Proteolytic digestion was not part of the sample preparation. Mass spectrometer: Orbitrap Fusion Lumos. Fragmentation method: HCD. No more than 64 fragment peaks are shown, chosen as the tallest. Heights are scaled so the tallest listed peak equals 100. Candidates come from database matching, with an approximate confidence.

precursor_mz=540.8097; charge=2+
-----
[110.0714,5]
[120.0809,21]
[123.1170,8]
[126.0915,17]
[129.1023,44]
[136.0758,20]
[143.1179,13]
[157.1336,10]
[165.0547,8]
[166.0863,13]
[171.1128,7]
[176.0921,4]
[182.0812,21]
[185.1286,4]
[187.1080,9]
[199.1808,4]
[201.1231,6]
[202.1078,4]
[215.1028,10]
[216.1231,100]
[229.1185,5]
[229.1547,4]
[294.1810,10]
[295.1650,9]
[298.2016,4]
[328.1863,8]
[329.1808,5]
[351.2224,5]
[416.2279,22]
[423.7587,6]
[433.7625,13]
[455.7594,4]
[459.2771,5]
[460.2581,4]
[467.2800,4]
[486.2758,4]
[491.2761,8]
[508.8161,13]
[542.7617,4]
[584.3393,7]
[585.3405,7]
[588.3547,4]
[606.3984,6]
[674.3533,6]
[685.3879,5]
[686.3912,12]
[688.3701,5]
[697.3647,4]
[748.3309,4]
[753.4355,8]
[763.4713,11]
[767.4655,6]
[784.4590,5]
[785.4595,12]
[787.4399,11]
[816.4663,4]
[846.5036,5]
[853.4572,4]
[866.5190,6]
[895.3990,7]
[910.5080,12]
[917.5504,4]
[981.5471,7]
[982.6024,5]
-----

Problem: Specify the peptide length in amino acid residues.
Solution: The peptide has 9 residues.

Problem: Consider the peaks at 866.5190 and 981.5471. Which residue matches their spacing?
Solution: The gap equals 115.0281 and corresponds to aspartate (D), which has a residue mass of 115.0269.

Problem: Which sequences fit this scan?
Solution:
* VDLM[+15.9949]KALKF | 99%

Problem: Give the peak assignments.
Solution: 120.08 (F immonium); 433.76 (y7²⁺); 166.09 (y1); 787.44 (b7); 294.18 (y2); 215.10 (b2); 187.11 (a2); 328.19 (b3); 753.44 (y6); 491.28 (y8²⁺); 981.55 (y8); 866.52 (y7); 606.40 (y5); 674.35 (b6); 459.28 (y8-CH4SO²⁺); 917.55 (y8-CH4SO); 460.26 (internal LM[+15.9949]KA)

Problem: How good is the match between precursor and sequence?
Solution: The calculated m/z comes out at 540.8097, for an error of -0.1 ppm.

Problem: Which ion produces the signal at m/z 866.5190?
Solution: m/z 866.5190 = y7; the last 7 residues (LMKALKF), charge 1+.

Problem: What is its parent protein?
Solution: Serine hydrolase BPHL (BPHL, Q86WA6), residues 122 to 130.

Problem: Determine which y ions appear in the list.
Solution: y1, y2, y5, y6, y7 and y8.